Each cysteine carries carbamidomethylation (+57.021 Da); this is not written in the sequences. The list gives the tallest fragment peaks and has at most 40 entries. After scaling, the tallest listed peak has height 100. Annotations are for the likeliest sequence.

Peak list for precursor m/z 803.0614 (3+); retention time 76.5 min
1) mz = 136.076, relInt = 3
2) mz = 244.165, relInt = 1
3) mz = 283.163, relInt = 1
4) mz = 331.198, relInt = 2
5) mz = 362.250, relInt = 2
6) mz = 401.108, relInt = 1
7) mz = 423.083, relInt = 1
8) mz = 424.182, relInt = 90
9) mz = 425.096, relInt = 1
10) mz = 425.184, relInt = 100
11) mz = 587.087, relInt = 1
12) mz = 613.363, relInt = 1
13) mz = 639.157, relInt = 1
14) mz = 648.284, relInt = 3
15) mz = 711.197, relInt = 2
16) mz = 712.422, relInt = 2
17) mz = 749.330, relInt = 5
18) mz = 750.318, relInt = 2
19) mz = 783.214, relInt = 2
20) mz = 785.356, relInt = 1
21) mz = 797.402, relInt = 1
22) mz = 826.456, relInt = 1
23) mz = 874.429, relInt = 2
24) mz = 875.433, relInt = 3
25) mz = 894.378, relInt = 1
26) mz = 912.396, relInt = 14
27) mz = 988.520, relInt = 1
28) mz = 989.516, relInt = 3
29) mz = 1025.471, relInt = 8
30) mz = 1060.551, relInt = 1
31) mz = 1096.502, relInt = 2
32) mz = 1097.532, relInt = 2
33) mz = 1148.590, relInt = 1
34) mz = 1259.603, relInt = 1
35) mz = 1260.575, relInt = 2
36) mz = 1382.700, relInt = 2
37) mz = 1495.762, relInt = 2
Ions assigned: 244.17 y2 +PK, 331.20 y3 +S, 648.28 y6 +SDD, 749.33 y7 +T, 912.40 y8 +Y, 1025.47 y9 +I, 1096.50 y10 +A, 1259.60 y11 +Y, 613.36 b6, 712.42 b7 +V, 1148.59 b11, 1382.70 b13 +YA, 1495.76 b14 +I, 894.38 y8-H2O, 1060.55 b10-NH3, 136.08 immonium Y
Best match: KNGSIIVYDSAYAIYTSDDSPK (confidence 90%)
Modifications: none
Calculated mass: 2406.1591 Da
Explained intensity: 18%
Neutral mass: 2406.162 Da
Order taken from the database: K1-I6, Y8-A11, S17-D19, P21-K22

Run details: Sample conditions: organism: Physcomitrella patens. The peptides result from digestion with trypsin. For these measurements the instrument was TripleTOF 5600.